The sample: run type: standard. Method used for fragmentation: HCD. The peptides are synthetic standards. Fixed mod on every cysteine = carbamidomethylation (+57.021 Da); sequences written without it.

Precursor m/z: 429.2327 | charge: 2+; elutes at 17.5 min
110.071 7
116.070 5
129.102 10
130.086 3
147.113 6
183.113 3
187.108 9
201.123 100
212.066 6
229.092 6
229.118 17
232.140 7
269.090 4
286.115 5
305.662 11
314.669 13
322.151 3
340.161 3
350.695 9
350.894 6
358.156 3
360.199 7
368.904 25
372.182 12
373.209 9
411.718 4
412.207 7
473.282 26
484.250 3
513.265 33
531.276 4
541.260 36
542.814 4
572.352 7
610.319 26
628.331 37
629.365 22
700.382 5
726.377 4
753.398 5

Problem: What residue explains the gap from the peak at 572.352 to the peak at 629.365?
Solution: The residue mass of glycine (G) is 57.021, which matches the gap of 57.013.

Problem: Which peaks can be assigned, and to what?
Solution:
212.066	b2-NH3
229.092	b2
232.140	y2
269.090	b3-NH3
286.115	b3
360.199	y3
473.282	y4
572.352	y5
629.365	y6
726.377	y7-NH3

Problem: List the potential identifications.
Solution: {"NNGVLQGR": "99%"}

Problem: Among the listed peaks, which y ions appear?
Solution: y2, y3, y4, y5 and y6.

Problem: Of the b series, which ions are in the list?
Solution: b2 and b3.

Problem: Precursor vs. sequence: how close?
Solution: theoretical_mz=429.2330; error=-0.8 ppm.